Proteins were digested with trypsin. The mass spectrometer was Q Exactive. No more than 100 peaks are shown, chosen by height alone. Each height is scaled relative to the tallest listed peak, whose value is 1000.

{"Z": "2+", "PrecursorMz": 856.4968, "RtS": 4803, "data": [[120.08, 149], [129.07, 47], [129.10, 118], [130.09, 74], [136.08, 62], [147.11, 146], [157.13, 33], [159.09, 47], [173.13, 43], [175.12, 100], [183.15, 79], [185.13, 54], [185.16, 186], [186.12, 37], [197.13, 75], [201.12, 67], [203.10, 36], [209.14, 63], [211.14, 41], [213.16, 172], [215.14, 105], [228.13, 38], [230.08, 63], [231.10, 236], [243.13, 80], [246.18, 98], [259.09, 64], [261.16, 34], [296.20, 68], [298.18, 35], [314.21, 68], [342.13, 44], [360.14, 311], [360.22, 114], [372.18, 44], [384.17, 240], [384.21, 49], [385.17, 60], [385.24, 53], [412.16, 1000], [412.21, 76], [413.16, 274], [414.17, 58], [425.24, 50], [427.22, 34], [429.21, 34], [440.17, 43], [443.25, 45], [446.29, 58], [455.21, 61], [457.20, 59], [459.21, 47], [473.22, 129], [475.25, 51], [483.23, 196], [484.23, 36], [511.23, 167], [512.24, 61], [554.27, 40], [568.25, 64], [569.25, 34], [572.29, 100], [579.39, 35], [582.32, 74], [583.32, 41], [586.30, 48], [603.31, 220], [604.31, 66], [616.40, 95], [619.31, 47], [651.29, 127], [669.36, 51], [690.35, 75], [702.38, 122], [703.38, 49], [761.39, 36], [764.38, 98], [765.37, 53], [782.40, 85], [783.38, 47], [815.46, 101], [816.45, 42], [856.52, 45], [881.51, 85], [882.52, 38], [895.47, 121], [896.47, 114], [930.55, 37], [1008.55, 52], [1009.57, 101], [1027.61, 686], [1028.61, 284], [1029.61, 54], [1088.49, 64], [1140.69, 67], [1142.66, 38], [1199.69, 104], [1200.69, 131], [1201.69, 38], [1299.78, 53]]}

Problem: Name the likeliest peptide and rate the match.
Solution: LVTEEIPGSGIGLSIVK
Match probability: 0.90
Not ruled out: none close

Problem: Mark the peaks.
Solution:
1027.61  y11
360.14  internal-TEE
1028.61  y11 iso1
185.16  a2
213.16  b2
147.11  y1
473.22  internal-TEEI
129.10  y1-H2O
572.29  b5
246.18  y2
616.40  y6
412.21  internal-PGSGI
130.09  y1-NH3
296.20  b3-H2O
314.21  b3
1140.69  y12
446.29  y4
1029.61  y11 iso2
385.24  y8-NH3^2
425.24  b4-H2O
443.25  b4
342.13  internal-TEE-H2O
554.27  b5-H2O
228.13  internal-GIG
930.55  y10